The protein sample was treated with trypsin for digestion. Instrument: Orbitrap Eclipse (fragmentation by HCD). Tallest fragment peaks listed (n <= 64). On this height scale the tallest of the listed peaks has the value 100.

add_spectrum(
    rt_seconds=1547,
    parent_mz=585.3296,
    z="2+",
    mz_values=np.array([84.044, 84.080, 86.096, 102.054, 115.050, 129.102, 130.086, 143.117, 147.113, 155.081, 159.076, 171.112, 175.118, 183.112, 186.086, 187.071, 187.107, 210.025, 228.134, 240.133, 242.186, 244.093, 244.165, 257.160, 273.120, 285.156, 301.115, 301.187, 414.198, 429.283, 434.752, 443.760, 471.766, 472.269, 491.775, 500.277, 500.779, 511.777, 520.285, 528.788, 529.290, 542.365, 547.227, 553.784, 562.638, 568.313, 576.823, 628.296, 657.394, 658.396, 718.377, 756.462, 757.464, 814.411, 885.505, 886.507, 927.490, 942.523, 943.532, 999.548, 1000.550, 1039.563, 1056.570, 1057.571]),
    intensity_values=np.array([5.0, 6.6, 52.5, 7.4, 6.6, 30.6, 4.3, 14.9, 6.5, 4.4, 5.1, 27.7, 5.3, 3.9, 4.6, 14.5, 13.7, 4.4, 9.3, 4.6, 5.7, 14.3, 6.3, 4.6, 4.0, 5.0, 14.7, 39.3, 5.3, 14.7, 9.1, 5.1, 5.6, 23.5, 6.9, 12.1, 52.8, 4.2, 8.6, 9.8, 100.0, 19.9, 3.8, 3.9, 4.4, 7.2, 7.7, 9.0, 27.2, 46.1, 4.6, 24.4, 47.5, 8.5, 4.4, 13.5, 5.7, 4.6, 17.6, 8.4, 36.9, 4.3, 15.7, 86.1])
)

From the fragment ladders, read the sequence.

Precursor m/z = 585.3296, charge = 2+, neutral mass = 1168.645 Da.

From the C-terminus, the y series, with water plus one proton (19.018) as its origin:
y1 147.113: +128.095 = K
y2 244.165: +97.052 = P
y3 301.187: +57.022 = G
y4 429.283: +128.096 = K
y5 542.365: +113.082 = L/I
y6 657.394: +115.029 = D
y7 756.462: +99.068 = V
y8 885.505: +129.043 = E
y9 942.523: +57.018 = G
y10 999.548: +57.025 = G
y11 1056.570: +57.022 = G
What is left from the last y ion to MH+: 113.08 = L/I

b series, N-terminal residue first, counted from a proton (1.007):
b2 171.112: +170.105 = possibly A + V, or G + L/I
b3 228.134: +57.022 = G
b4 285.156: +57.022 = G
b5 414.198: +129.042 = E
b7 628.296: +214.098 = possibly D + V

The matched peptide is LGGGEVDLKGPK, calculated mass 1168.645 Da. Note that the steps do not separate L from I.

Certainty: confident
Peaks accounted for: 84.044 Imm-E-H2O, 84.080 Imm-K-NH3, 86.096 Imm-L/I, 102.054 Imm-E, 129.102 y1-H2O, 130.086 y1-NH3, 143.117 a2, 147.113 y1, 171.112 b2, 228.134 b3, 244.093 int GGE, 244.165 y2, 257.160 a4, 285.156 b4, 301.115 int GGGE, 301.187 y3, 414.198 b5, 429.283 y4, 471.766 y9²⁺, 500.277 y10²⁺, 528.788 y11²⁺, 542.365 y5, 628.296 b7, 657.394 y6, 756.462 y7, 885.505 y8, 942.523 y9, 999.548 y10, 1056.570 y11